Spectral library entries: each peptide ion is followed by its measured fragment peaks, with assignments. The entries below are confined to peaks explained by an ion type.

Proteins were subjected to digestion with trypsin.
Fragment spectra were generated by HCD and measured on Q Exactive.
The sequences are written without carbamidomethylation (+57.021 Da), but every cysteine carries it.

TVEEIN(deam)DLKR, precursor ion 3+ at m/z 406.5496
173.128|1.000 [a2]
86.097|0.967 [imm(L/I)]
646.349|0.510 [y5]
201.122|0.299 [b2]
175.118|0.292 [y1]
500.256|0.255 [y8-H2O++]
323.678|0.178 [y5++]
380.221|0.143 [y6++]
531.323|0.131 [y4]
416.297|0.109 [y3]
102.055|0.103 [imm(E)]
509.260|0.095 [y8++]
759.430|0.087 [y6]
435.735|0.072 [y7-H2O++]
183.112|0.068 [b2-H2O]
Confidence: 99%

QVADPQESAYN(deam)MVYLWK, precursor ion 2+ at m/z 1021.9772
1629.755|1.000 [y13]
396.186|0.764 [b4-H2O]
815.379|0.736 [y13++]
226.118|0.607 [int(PQ)]
200.138|0.590 [a2]
333.190|0.537 [y2]
954.473|0.529 [y7]
1275.604|0.511 [y10]
355.159|0.508 [int(PQE)]
839.448|0.464 [y6]
228.133|0.456 [b2]
609.336|0.454 [y4]
1117.534|0.426 [y8]
1404.642|0.370 [y11]
1012.970|0.361 [parent-H2O++]
446.275|0.343 [y3]
414.196|0.323 [b4]
1188.570|0.296 [y9]
299.171|0.228 [b3]
397.171|0.215 [b4-NH3]
282.143|0.212 [b3-NH3]
1815.816|0.203 [y15]
751.320|0.199 [b7-NH3]
147.112|0.181 [y1]
159.091|0.179 [imm(W)]
187.071|0.177 [int(AD)]
708.408|0.172 [y5]
806.870|0.165 [y13-NH3++]
622.282|0.138 [b6-NH3]
768.351|0.130 [b7]
1744.779|0.127 [y14]
281.160|0.121 [b3-H2O]
442.189|0.112 [int(PQES)]
211.107|0.111 [b2-NH3]
210.122|0.100 [b2-H2O]
470.187|0.090 [int(DPQE)]
639.307|0.090 [b6]
676.293|0.089 [int(PQESAY)]
Confidence: 99%

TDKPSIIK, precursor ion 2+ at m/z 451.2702
129.102|1.000 [y1-H2O]
86.097|0.805 [imm(L/I)]
557.363|0.575 [y5]
147.112|0.498 [y1]
84.081|0.256 [imm(K-NH3)]
343.233|0.232 [y6++]
74.061|0.184 [a1]
130.086|0.172 [y1-NH3]
685.460|0.160 [y6]
642.341|0.154 [b6]
70.066|0.143 [imm(P)]
217.080|0.135 [b2]
442.264|0.126 [parent-H2O++]
298.176|0.102 [int(PSI)]
189.086|0.102 [a2]
260.196|0.098 [y2]
411.259|0.077 [int(PSII)]
755.425|0.076 [b7]
400.745|0.071 [y7++]
244.128|0.066 [int(DK)]
539.354|0.064 [y5-H2O]
334.718|0.060 [y6-NH3++]
442.760|0.058 [parent-NH3++]
624.332|0.048 [b6-H2O]
460.310|0.047 [y4]
Confidence: 90%
Next best: TDKPSLIK 5%